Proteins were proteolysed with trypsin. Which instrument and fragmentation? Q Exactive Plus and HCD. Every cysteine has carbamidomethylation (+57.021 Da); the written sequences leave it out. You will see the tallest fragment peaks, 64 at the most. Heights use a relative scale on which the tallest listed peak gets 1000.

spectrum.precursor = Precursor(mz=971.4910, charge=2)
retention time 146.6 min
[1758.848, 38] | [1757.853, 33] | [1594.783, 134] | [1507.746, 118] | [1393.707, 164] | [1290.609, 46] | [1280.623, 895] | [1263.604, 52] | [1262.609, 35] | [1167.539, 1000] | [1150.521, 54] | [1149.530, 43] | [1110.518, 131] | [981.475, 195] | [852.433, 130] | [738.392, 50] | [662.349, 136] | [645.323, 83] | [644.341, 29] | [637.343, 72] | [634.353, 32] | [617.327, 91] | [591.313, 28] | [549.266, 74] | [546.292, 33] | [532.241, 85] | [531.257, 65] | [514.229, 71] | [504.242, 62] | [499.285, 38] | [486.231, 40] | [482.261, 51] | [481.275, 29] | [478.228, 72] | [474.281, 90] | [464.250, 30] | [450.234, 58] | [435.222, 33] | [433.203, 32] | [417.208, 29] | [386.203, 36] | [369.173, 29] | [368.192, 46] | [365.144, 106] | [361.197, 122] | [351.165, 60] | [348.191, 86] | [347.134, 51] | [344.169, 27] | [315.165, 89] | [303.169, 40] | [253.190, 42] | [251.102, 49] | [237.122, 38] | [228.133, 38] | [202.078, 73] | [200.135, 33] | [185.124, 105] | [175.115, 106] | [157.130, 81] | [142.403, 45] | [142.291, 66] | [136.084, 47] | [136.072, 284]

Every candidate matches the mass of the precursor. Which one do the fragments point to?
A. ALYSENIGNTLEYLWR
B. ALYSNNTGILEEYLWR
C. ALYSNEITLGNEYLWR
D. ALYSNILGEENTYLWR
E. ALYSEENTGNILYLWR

Choose D, ALYSNILGEENTYLWR.

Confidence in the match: 99%
Ion assignments: y2 at 361.197, y3 at 474.281, y4 at 637.343, y5 at 738.392, y6 at 852.433, y7 at 981.475, y8 at 1110.518, y9 at 1167.539, y10 at 1280.623, y11 at 1393.707, y12 at 1507.746, y13 at 1594.783, y14 at 1757.853, b3 at 348.191, b4 at 435.222, b5 at 549.266, b6 at 662.349, y2-NH3 at 344.169, y9-H2O at 1149.530, y9-NH3 at 1150.521, y10-H2O at 1262.609, y10-NH3 at 1263.604, b4-H2O at 417.208, b5-H2O at 531.257, b5-NH3 at 532.241, b6-H2O at 644.341, b6-NH3 at 645.323, a6 at 634.353, internal-NI at 228.133, internal-YS at 251.102, internal-SNI at 315.165, internal-YSN-H2O at 347.134, internal-YSN at 365.144, internal-LYSN at 478.228, y14 iso1 at 1758.848